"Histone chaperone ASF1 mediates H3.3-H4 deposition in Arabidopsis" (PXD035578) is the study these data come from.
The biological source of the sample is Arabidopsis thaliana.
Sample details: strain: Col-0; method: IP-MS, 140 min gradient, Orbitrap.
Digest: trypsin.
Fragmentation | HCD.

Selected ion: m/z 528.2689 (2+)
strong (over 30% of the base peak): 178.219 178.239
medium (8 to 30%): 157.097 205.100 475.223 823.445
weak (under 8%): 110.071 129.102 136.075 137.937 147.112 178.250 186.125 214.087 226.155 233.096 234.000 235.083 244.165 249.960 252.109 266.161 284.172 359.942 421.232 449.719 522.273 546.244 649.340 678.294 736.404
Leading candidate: TMSTLTHHK
Confidence: high
PTMs: none
Elemental formula: C44H74N14O14S
Monoisotopic mass: 1054.5230 Da
Error: +0.3 ppm
Intensity explained: 20%
Measured neutral mass: 1054.523 Da
Peaks accounted for: {"110.071": "imm. H", "129.102": "y1-H2O", "147.112": "y1", "205.100": "a2", "233.096": "b2", "266.161": "y2-H2O", "284.172": "y2", "421.232": "y3", "823.445": "y7"}